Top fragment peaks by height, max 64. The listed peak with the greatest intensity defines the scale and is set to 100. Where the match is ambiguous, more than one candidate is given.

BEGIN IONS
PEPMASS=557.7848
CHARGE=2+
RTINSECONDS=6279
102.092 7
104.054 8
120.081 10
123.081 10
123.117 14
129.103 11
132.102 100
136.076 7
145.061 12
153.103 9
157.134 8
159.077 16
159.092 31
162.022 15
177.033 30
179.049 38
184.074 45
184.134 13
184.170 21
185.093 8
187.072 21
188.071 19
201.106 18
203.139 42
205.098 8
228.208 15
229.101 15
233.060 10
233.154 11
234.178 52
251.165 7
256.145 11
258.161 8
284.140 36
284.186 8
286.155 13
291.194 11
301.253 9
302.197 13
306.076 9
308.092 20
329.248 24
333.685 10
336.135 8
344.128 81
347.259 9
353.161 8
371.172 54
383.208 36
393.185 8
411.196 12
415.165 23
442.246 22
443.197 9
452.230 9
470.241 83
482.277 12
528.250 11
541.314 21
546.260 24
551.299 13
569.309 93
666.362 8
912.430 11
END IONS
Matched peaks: y1 (132.102) | y2 (203.139) | y5 (546.260) | b2 (185.093) | b3 (371.172) | b4 (470.241) | b5 (569.309) | b6 (666.362) | b8 (912.430) | y5-H2O (528.250) | b3-H2O (353.161) | b4-H2O (452.230) | b5-H2O (551.299) | a4 (442.246) | a5 (541.314) | int(PMD) (344.128) | int(PWV) (383.208) | int(PMDA) (415.165) | int(VPMD) (443.197) | int(PWVV) (482.277) | M immonium (104.054) | W immonium (159.092)
Proposed peptides:
1) SPWVVPMDAL (confidence 0.99)
Elemental formula: C52H79N11O14S
Cleavages seen: 7 of 9
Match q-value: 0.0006
Species: Mus musculus
Stretches of unproven order: S1-P2, M7-D8

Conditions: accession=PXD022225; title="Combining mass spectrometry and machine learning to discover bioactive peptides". Sample origin: Mus musculus. Digestion protocol: none (no protease). Fragmentation technique: HCD.